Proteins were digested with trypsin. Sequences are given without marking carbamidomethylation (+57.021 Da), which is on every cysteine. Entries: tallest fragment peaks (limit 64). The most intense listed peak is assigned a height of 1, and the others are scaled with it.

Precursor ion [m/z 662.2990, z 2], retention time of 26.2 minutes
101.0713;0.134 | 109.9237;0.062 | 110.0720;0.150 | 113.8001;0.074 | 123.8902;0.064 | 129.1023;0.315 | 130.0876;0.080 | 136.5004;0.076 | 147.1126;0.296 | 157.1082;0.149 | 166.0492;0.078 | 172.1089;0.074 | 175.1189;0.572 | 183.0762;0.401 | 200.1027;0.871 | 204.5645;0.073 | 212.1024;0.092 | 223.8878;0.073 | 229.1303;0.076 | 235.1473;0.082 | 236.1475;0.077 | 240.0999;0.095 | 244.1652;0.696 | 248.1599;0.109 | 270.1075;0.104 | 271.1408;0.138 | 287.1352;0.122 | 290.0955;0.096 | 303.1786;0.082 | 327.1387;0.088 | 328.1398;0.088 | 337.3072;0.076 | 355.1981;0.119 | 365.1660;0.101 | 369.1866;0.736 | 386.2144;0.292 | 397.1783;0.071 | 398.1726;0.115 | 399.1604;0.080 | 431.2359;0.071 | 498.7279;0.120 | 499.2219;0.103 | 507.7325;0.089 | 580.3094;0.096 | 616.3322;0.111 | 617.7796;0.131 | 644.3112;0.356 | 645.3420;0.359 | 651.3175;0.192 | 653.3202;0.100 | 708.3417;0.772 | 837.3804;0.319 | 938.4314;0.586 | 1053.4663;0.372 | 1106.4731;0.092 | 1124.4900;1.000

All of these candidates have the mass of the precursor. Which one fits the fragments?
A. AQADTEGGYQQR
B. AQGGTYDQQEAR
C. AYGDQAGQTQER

Candidate A. Number of matched b and y ions: 11 for A, 3 for B and 1 for C.

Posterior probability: 0.99
What each peak is: imm. Q = 101.0713, y1-H2O = 157.1082, a2 = 172.1089, y1 = 175.1189, b2-NH3 = 183.0762, b2 = 200.1027, b3 = 271.1408, y2 = 303.1786, y3 = 431.2359, y11-H2O++ = 617.7796, y5 = 651.3175, y6 = 708.3417, y7 = 837.3804, y8 = 938.4314, y9 = 1053.4663, y10-H2O = 1106.4731, y10 = 1124.4900